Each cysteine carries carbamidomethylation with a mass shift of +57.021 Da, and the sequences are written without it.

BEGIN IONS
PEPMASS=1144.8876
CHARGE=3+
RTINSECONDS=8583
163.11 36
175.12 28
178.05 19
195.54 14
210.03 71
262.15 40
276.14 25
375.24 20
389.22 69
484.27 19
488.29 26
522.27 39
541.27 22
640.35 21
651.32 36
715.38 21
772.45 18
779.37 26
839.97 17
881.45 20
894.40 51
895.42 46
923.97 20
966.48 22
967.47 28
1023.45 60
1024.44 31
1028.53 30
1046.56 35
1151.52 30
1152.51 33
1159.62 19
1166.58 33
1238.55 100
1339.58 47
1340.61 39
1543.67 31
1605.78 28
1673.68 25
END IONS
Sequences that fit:
  LFQVSTLDAALSGTLSGVEGFTSQEDQEM[Oxidation]LSR: 90%
Elemental formula: C146H234N38O55S
Error: +0.2 ppm
Explained intensity: 57%
Cleavages seen: 16 of 31
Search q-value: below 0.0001
From protein: DNA replication licensing factor MCM5 (MCM5, P33992)
Taxon: Homo sapiens
Residues whose order the peaks leave open: L1-Q3, S5-A10, S12-E19, G20-F21
Annotation: y10 at 1238.55, b3 at 389.22, y8 at 1023.45, y7 at 894.40, y11 at 1339.58, y2 at 262.15, y4 at 522.27, y5 at 651.32, b10 at 1046.56, y13 at 1543.67, y9 at 1151.52, b10-H2O at 1028.53, y1 at 175.12, y6 at 779.37, b4 at 488.29, internal FQ at 276.14, y6-CH4SO at 715.38, y3 at 375.24, b11 at 1159.62

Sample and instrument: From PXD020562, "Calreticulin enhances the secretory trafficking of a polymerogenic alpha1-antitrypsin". Sample source (organism): Homo sapiens. Sample details: strain: Huh7.5; material: hepatoma cells; treatment: transfected with eYFP-ATZ; extract: GFP-Trap pull-down of eYFP-ATZ. The peptides come from proteins digested with trypsin. Fragmentation = HCD.